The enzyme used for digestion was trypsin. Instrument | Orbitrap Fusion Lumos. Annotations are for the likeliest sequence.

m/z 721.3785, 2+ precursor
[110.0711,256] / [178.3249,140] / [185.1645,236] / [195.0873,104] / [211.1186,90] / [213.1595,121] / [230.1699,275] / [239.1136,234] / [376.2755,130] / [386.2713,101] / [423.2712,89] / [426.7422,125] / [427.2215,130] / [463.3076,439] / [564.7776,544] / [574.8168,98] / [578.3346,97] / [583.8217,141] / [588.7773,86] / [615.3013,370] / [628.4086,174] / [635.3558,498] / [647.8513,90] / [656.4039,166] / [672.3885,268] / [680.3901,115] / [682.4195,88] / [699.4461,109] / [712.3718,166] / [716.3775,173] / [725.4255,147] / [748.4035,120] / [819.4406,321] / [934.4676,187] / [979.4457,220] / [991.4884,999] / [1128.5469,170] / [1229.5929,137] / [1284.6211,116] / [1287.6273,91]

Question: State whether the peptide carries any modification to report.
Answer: Yes, report a TMT 6/10/11-plex tag on the N-terminus, trioxidation on C5 and a TMT 6/10/11-plex tag on K9.

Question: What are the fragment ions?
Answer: 230.1699 cleaved tag, 376.2755 y1, 386.2713 b1, 463.3076 y2, 578.3346 y3, 628.4086 a4, 635.3558 y4, 656.4039 b4, 712.3718 precursor-H2O²⁺, 979.4457 b7

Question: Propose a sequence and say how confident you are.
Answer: (tmt)-RGNVC(triox)GDSK(tmt) 0.90

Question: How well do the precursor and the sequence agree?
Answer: The expected m/z is 721.3771, making the error +1.9 ppm.

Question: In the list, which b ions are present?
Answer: b1, b4 and b7.

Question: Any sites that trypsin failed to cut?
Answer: Cleavage did not occur after R1; the total is 1.

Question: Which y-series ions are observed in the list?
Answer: y1, y2, y3 and y4.